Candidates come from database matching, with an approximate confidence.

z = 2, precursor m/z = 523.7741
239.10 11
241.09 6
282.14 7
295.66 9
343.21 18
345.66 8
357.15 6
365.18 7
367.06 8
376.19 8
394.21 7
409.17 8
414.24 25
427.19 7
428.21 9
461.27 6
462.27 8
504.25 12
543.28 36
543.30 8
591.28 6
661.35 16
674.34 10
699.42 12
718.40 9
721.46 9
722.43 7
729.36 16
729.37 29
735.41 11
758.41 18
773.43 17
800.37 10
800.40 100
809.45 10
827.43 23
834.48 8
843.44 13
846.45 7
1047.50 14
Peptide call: FVAWEAPAR
Posterior probability: 0.99
Modifications: none
Explained intensity: 39%
Cleavages seen: 5 of 8
Taxon: Caulobacter vibrioides
Order taken from the database: F1-V2, P7-R9
Labelled peaks: 343.21: y3 +PAR; 414.24: y4 +A; 543.28: y5 +E; 729.37: y6 +W; 800.40: y7 +A; 504.25: b4

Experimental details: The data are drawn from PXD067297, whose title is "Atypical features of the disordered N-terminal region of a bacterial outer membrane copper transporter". Organism(s): Caulobacter vibrioides NA1000. Sample details: strain: NA1000; medium: PYE. Protease used: trypsin. Instrument: timsTOF Pro.